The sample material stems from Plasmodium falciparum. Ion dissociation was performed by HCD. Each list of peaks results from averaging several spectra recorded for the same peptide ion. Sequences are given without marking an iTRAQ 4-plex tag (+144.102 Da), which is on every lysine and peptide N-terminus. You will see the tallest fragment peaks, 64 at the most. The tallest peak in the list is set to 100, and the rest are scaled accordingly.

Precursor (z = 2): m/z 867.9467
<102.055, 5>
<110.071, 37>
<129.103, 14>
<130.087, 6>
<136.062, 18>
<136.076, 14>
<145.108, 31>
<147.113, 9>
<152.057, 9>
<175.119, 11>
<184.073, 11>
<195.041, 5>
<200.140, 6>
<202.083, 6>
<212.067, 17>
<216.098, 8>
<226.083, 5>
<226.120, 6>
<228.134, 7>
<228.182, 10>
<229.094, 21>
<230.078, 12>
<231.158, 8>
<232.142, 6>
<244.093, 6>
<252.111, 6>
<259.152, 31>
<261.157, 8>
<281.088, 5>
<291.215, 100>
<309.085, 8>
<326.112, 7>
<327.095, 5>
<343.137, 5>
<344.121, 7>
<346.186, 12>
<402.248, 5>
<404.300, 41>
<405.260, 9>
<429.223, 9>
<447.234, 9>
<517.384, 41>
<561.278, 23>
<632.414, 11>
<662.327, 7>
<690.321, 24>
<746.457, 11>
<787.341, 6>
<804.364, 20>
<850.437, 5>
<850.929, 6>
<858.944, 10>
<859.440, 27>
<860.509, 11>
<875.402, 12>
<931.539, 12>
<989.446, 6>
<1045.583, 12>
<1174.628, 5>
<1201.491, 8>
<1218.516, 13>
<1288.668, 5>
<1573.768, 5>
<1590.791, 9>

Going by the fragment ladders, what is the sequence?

Precursor: m/z 867.9467; charge: 2+; neutral mass: 1733.879 Da.

From the C-terminus, the y series, with water plus one proton (19.018) as its origin:
y1 291.215: +272.197 = K(+144.10)
y2 404.300: +113.085 = L/I
y3 517.384: +113.084 = L/I
y4 632.414: +115.030 = D
y5 746.457: +114.043 = N
y6 860.509: +114.052 = N
y7 931.539: +71.030 = A
y8 1045.583: +114.044 = N
y9 1174.628: +129.045 = E
y10 1288.668: +114.040 = N
Delta mass, final y ion to intact peptide (MH+): 446.22 = residues not identified by this step

From a start of one proton (1.007), the b ions read from the N-terminal end:
b1 259.152: +258.145 = N with the terminal +144.10
b2 346.186: +87.034 = S
b3 447.234: +101.048 = T
b4 561.278: +114.044 = N
b5 690.321: +129.043 = E
b6 804.364: +114.043 = N
b7 875.402: +71.038 = A
b8 989.446: +114.044 = N
b10 1218.516: +229.070 = a gap (could be D + N, in either order)
MH+ - H2O - last b ion: 498.36 = residues not identified by this step

The match is the peptide NSTNENANNDLLK. Its calculated mass is 1733.879 Da. The masses do not tell L from I, so that choice is not read from the ladders.

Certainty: secure
Peak annotations: 291.215: y1, 404.300: y2, 517.384: y3, 259.152: b1, 145.108: intact tag, 859.440: precursor-NH3++, 690.321: b5, 561.278: b4, 229.094: NN internal, 804.364: b6, 1218.516: b10, 875.402: b7, 931.539: y7, 1045.583: y8, 230.078: ND internal, 346.186: b2, 860.509: y6, 746.457: y5, 632.414: y4, 858.944: precursor-H2O++, 447.234: b3, 429.223: b3-H2O, 1201.491: b10-NH3, 216.098: TN internal, 231.158: a1, 344.121: NND internal, 662.327: a5, 202.083: ND-CO internal, 989.446: b8, 787.341: b6-NH3, 244.093: NE internal, 226.083: NE-H2O internal, 1174.628: y9, 1288.668: y10, 102.055: immonium E